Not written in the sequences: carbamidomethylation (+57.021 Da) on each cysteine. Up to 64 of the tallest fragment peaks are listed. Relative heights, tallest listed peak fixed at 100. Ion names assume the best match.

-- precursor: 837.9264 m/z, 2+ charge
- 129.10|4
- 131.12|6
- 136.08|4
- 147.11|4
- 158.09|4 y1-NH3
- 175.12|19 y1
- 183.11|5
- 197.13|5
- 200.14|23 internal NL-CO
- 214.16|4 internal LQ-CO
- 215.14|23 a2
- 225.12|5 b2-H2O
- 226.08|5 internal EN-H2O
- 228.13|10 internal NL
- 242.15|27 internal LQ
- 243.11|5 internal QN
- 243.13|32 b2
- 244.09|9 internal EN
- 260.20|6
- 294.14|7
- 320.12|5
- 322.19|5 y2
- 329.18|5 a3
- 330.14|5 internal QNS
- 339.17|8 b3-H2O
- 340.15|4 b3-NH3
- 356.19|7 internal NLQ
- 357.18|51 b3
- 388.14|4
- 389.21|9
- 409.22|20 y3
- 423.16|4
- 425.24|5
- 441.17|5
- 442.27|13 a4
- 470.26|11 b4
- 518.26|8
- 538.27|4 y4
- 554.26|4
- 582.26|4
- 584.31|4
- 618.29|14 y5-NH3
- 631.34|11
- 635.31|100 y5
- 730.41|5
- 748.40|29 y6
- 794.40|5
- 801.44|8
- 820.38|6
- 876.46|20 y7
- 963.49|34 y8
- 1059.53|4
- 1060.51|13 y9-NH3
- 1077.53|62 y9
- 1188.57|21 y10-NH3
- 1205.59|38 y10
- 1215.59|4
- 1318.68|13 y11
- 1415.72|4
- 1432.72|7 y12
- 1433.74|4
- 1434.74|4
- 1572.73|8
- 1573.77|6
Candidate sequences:
#1 LENLQNSQLPESFR (very strong)
Modified residues: none | Calculated monoisotopic mass: 1673.8373 Da | Precursor error: +0.6 ppm | Cleavages seen: 12 of 13 | Organism: Homo sapiens

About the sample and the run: The sample was prepared from Homo sapiens. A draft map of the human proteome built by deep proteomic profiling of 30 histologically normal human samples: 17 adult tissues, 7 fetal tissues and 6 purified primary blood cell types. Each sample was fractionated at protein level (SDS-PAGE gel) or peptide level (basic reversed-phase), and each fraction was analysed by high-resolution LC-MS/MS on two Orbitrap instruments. Sample details: clinical group: histologically normal; time: adult; material: monocytes; extract: basic reversed-phase peptide fractionation; method: basic reversed-phase fractionation, LTQ Orbitrap Elite; fraction: 08. For digestion, trypsin was used. Fragmentation: HCD.